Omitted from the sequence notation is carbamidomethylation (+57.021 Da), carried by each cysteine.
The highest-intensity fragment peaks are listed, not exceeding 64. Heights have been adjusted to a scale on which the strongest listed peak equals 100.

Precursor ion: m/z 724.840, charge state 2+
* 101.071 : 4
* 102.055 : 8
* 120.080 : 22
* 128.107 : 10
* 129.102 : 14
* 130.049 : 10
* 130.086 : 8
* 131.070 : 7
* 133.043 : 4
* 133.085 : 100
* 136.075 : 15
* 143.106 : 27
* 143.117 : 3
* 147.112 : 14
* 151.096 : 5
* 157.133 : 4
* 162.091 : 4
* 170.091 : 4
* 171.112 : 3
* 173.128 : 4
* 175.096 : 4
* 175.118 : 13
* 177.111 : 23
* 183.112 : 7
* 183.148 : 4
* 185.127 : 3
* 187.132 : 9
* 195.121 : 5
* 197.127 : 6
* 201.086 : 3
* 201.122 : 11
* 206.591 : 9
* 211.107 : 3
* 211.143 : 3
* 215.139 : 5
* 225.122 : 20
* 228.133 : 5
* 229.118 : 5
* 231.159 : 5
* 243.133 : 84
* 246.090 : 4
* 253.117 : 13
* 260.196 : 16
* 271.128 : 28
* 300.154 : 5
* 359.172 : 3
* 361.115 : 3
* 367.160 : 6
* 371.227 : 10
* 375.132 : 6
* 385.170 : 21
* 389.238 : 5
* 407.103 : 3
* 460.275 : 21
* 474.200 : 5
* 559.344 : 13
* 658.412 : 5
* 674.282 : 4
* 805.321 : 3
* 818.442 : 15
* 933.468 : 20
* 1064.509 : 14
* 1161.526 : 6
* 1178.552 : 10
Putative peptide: [Acetyl]-DLNMDCVVAEIK (75%)
Observed mass: 1447.665 Da
Peak identities: 147.112 y1; 260.196 y2; 389.238 y3; 460.275 y4; 559.344 y5; 658.412 y6; 818.442 y7; 933.468 y8; 1064.509 y9; 1178.552 y10; 271.128 b2; 385.170 b3; 129.102 y1-H2O; 130.086 y1-NH3; 371.227 y3-H2O; 1161.526 y10-NH3; 253.117 b2-H2O; 367.160 b3-H2O; 130.049 a1; 243.133 a2; 143.117 int VA-CO; 171.112 int VA; 201.086 int AE; 228.133 int LN; 246.090 int NM; 300.154 int VAE; 359.172 int LNM; 361.115 int NMD; 375.132 int DCV; 407.103 int MDC; 474.200 int LNMD; 102.055 imm(E); 133.043 imm(C(cam))

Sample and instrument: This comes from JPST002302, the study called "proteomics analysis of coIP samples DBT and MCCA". Biological source: Mus musculus. Experimental condition: genotype: wild type; treatment: anti-MCCA antibody pull-down. Proteolytic enzyme: trypsin. Note that the data were acquired on Q Exactive with HCD fragmentation.